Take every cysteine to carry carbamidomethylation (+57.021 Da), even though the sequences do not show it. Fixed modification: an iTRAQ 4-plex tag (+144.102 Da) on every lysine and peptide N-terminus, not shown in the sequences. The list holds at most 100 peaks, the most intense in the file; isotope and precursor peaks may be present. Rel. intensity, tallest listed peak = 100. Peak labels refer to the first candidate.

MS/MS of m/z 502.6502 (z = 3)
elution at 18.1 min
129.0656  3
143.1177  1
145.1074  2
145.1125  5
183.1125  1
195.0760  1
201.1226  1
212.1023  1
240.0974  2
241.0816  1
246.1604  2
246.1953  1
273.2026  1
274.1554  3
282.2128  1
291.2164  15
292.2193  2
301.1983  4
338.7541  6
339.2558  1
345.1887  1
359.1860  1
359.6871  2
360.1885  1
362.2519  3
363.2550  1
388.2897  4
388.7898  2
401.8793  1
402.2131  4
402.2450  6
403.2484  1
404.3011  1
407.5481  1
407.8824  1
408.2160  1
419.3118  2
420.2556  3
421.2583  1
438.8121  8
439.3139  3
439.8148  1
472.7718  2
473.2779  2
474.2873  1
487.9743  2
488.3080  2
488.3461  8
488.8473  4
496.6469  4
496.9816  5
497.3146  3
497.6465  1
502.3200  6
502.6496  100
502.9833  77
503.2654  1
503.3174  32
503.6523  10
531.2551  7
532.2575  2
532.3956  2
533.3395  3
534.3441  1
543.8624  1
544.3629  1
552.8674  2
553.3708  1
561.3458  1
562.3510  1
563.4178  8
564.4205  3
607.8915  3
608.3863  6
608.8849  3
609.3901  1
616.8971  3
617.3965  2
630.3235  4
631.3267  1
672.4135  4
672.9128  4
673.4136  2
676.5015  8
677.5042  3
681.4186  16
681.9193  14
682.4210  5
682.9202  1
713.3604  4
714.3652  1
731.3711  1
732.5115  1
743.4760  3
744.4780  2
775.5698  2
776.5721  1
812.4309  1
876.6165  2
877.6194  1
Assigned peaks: 291.2164 is y1, 563.4178 is y2, 282.2128 is y2++, 676.5015 is y3, 338.7541 is y3++, 775.5698 is y4, 388.2897 is y4++, 876.6165 is y5, 438.8121 is y5++, 488.3461 is y6++, 552.8674 is y7++, 616.8971 is y8++, 274.1554 is b1, 402.2131 is b2, 531.2551 is b3, 630.3235 is b4, 731.3711 is b5, 543.8624 is y7-H2O++, 607.8915 is y8-H2O++, 608.3863 is y8-NH3++, 713.3604 is b5-H2O, 812.4309 is b6-H2O, 246.1604 is a1, 496.6469 is prec-H2O+++, 502.6496 is prec+++, 183.1125 is VT-H2O internal, 201.1226 is VT internal, 292.2193 is y1 isotope, 339.2558 is y3++ isotope, 388.7898 is y4++ isotope, 439.3139 is y5++ isotope, 439.8148 is y5++ 2nd isotope, 488.8473 is y6++ isotope, 496.9816 is prec-H2O+++ isotope, 497.3146 is prec-H2O+++ 2nd isotope, 497.6465 is prec-H2O+++ 3rd isotope, 502.9833 is prec+++ isotope, 503.3174 is prec+++ 2nd isotope, 503.6523 is prec+++ 3rd isotope, 532.2575 is b3 isotope, 544.3629 is y7-H2O++ isotope, 553.3708 is y7++ isotope, 564.4205 is y2 isotope, 608.8849 is y8-NH3++ isotope, 609.3901 is y8-NH3++ 2nd isotope, 617.3965 is y8++ isotope, 631.3267 is b4 isotope, 677.5042 is y3 isotope, 714.3652 is b5-H2O isotope, 776.5721 is y4 isotope, 877.6194 is y5 isotope
Putative peptide: EQEVTVLKK 90%
Mass error: +6.5 ppm | Share of listed intensity explained: 75% | Precursor neutral mass: 1504.929 Da | Order not fixed by the main ion series: none

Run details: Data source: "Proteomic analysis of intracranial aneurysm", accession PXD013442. The sample originates from Homo sapiens. The sample: material: brain vessel tissue; groups in itraq mix: control and three intracranial aneurysm subgroups (pooled). The peptides result from digestion with trypsin. Fragment spectra were generated by HCD and measured on LTQ Orbitrap.